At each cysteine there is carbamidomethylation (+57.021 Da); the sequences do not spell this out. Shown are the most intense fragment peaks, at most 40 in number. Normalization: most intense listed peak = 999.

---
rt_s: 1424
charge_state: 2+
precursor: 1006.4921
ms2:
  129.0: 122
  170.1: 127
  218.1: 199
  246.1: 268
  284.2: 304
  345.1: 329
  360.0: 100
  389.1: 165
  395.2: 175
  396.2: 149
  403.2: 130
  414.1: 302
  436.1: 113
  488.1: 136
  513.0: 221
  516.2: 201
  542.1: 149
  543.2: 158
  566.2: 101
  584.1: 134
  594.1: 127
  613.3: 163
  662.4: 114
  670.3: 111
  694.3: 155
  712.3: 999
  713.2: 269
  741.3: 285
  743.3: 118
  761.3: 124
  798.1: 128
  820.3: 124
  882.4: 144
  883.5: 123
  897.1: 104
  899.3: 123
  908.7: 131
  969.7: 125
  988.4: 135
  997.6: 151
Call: NMVSVWNNGQGIPVTMHK 90%
Modifications: none
Cleavages seen: 7 of 17
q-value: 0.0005
Protein match: DNA topoisomerase 2 (Top2, P15348)
Protein positions: 95-112
Precursor neutral mass: 2010.970 Da
Peak assignments: 712.3 [y6], 345.1 [b3], 284.2 [y2], 414.1 [b4-H2O], 741.3 [y13²⁺], 713.2 [y6 iso1], 246.1 [b2], 516.2 [y4], 218.1 [a2], 694.3 [y6-H2O], 997.6 [precursor-H2O²⁺], 882.4 [y8], 129.0 [y1-H2O]

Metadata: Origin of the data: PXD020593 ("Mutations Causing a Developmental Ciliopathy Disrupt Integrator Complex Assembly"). Species in the dataset: Drosophila melanogaster and Homo sapiens. Nuclear extracts, anti-FLAG agarose immunoprecipitation, S-Trap digestion with trypsin; nanoLC-MS/MS on C18 PepMap column, Orbitrap Fusion, positive mode top-speed DDA with ion-trap CID MS/MS, label free. The sample: strain: S2. The peptides come from proteins digested with trypsin. Source instrument: Orbitrap Fusion. Fragment masses are of low resolution, good to about 0.5 m/z.